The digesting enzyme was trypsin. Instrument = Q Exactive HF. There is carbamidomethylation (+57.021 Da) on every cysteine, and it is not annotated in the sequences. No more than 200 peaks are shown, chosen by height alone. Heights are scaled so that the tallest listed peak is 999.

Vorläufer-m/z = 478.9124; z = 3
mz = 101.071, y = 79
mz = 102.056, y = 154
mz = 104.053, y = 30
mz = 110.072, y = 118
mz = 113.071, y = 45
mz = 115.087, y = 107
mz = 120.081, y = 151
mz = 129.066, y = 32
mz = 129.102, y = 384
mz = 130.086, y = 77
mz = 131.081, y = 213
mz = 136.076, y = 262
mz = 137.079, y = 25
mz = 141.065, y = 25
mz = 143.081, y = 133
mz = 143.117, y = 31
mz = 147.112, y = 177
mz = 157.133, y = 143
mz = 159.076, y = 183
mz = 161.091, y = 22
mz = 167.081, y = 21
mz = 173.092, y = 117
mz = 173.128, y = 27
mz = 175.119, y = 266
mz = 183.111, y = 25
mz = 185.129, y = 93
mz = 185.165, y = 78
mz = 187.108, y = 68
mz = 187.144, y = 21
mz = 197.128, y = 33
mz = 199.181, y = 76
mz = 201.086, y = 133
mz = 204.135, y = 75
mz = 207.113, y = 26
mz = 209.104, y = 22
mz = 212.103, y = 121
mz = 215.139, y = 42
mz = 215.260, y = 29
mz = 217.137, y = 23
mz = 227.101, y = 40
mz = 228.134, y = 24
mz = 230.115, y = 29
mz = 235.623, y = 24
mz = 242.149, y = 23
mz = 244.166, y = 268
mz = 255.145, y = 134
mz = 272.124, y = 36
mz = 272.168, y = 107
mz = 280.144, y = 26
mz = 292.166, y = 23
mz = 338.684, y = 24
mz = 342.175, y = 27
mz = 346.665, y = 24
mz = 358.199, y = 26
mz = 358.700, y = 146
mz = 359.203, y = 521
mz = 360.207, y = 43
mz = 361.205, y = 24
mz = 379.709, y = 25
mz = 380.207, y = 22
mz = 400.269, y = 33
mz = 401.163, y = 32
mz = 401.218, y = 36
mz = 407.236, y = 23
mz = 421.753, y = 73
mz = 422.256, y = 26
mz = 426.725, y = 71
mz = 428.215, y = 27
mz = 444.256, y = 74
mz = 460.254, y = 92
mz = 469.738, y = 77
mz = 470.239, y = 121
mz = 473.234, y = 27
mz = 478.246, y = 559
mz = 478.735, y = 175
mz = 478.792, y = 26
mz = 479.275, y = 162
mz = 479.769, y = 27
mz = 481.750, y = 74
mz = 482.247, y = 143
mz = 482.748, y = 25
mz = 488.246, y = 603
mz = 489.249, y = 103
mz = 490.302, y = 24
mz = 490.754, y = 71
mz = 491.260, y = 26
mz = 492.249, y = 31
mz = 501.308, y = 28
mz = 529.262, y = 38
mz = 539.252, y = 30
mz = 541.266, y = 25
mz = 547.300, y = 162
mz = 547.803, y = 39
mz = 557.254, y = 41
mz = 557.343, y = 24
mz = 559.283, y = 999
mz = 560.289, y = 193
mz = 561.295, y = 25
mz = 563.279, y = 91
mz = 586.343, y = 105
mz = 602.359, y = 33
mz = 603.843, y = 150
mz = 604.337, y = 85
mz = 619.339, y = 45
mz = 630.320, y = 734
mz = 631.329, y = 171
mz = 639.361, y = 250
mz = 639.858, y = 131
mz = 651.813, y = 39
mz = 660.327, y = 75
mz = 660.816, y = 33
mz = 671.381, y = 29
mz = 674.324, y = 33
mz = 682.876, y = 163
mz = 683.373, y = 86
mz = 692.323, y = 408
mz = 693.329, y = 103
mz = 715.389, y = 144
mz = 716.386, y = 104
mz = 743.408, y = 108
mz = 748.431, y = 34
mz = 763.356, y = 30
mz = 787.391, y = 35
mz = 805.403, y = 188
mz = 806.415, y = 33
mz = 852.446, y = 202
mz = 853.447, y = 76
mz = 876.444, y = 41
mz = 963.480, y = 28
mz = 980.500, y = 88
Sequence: YKEAAELAAESPR (confidence 0.95)
Mods: none
Formula: C62H99N17O22
Calculated monoisotopic mass: 1433.7151 Da
Explained intensity: 48%
Order not fixed by the main ion series: Y1-K2, E3-A4
Annotation: 102.06 = immonium E; 115.09 = internal AA-CO; 136.08 = immonium Y; 137.08 = immonium Y M+1; 143.08 = internal AA; 157.13 = internal LA-CO; 173.09 = internal EA-CO; 175.12 = y1; 185.13 = internal LA; 201.09 = internal EA; 235.62 = y4-H2O^2+; 255.15 = y2-NH3; 272.12 = internal EAA; 272.17 = y2; 280.14 = y5^2+; 292.17 = b2; 342.18 = y3-NH3; 346.67 = b6^2+; 359.20 = y3; 360.21 = y3 M+1; 401.16 = internal EAAE; 428.22 = y8-NH3^2+; 470.24 = y4-H2O; 473.23 = parent-NH3^3+; 488.25 = y4; 489.25 = y4 M+1; 492.25 = b4; 541.27 = y5-H2O; 559.28 = y5; 560.29 = y5 M+1; 561.30 = y5 M+2; 563.28 = b5; 630.32 = y6; 631.33 = y6 M+1; 692.32 = b6; 693.33 = b6 M+1; 743.41 = y7; 787.39 = b7-H2O; 805.40 = b7; 876.44 = b8